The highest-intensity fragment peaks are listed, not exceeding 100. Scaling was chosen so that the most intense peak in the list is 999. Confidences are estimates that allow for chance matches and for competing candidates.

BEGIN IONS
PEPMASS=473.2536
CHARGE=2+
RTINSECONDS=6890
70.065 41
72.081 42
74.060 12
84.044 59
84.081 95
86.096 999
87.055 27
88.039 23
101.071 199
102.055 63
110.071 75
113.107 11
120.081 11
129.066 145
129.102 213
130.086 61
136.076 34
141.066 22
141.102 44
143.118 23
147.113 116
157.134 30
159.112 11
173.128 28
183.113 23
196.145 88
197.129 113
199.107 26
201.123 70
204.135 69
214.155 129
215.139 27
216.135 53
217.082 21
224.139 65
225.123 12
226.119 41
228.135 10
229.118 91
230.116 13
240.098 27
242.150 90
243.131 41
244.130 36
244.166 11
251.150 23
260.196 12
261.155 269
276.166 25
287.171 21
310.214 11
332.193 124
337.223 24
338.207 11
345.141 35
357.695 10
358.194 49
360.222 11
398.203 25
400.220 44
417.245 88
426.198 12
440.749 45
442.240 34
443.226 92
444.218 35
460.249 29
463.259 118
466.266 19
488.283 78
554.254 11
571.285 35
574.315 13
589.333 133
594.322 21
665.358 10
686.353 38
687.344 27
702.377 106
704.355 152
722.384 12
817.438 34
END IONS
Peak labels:
mz,ion
72.081,V immonium
74.060,T immonium
84.081,K-NH3 immonium
86.096,L/I immonium
87.055,N immonium
88.039,D immonium
101.071,a2
129.066,b2
129.102,y1-H2O
130.086,y1-NH3
147.113,y1
201.123,internal-LD-CO
214.155,a3
217.082,internal-DT
224.139,b3-H2O
228.135,internal-AGV
229.118,internal-LD
230.116,internal-TAG
242.150,b3
244.130,y2-NH3
261.155,y2
345.141,internal-DTAG
360.222,y3
400.220,y4-NH3
417.245,y4
488.283,y5
589.333,y6
704.355,y7
817.438,y8
Candidate sequences: {"GALDTAGVNK": "almost certain, 99%"}
Molecular formula: C39H68N12O15 | Theoretical neutral mass: 944.4927 Da | Precursor error: -0.1 ppm | Backbone bonds with an ion: 8 of 9 | Protein's organism: Helicobacter pylori

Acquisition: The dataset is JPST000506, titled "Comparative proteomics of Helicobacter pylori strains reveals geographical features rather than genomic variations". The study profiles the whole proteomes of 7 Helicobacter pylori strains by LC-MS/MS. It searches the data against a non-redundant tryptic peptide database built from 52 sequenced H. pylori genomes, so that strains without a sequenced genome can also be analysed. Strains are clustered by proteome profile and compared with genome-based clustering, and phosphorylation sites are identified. Sample conditions: organism: Helicobacter pylori. Protease for the digest: trypsin.